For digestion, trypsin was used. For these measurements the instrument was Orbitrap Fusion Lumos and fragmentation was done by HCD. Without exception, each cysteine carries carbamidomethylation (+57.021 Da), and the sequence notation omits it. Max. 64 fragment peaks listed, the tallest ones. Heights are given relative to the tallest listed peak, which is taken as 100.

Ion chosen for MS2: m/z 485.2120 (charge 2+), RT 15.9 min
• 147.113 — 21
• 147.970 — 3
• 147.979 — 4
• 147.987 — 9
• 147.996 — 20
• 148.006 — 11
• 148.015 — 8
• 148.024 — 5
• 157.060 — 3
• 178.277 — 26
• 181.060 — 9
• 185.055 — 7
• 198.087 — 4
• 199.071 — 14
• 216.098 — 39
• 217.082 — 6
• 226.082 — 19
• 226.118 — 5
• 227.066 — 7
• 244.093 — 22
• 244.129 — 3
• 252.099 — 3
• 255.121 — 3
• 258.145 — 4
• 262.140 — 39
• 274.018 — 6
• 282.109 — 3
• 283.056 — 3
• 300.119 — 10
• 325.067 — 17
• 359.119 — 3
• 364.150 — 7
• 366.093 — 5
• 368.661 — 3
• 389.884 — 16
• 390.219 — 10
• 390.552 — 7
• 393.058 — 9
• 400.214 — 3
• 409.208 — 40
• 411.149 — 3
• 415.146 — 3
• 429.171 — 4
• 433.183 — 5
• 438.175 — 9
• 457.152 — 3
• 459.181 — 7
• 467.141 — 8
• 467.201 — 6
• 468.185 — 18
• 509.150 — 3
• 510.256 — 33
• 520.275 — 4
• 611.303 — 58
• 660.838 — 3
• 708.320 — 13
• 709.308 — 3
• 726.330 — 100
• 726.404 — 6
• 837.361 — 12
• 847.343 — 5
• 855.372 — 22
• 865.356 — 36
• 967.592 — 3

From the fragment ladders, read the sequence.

Precursor m/z 485.2120, charge 2+, neutral mass 968.409 Da.

y ions read from the C-terminal end; the starting point is water plus a proton (19.018):
y1 147.113: +128.095 = K
y2 262.140: +115.027 = D
y3 409.208: +147.068 = F
y4 510.256: +101.048 = T
y5 611.303: +101.047 = T
y6 726.330: +115.027 = D
y7 855.372: +129.042 = E
Spacing between the final y ion and MH+: 114.04 = N

b ladder from the N-terminus, baseline proton = 1.007:
b2 244.093: +243.086 = a gap that fits D + Q, or E + N, or G + W (order open)
b3 359.119: +115.026 = D

So the match is NEDTTFDK, and its mass works out to 968.409 Da.

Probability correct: 0.99
Annotation:
147.11	y1
262.14	y2
409.21	y3
510.26	y4
611.30	y5
726.33	y6
855.37	y7
244.09	b2
359.12	b3
244.13	y2-H2O
708.32	y6-H2O
709.31	y6-NH3
837.36	y7-H2O
226.08	b2-H2O
227.07	b2-NH3
216.10	a2
199.07	DT-H2O internal
217.08	DT internal
364.15	TFD internal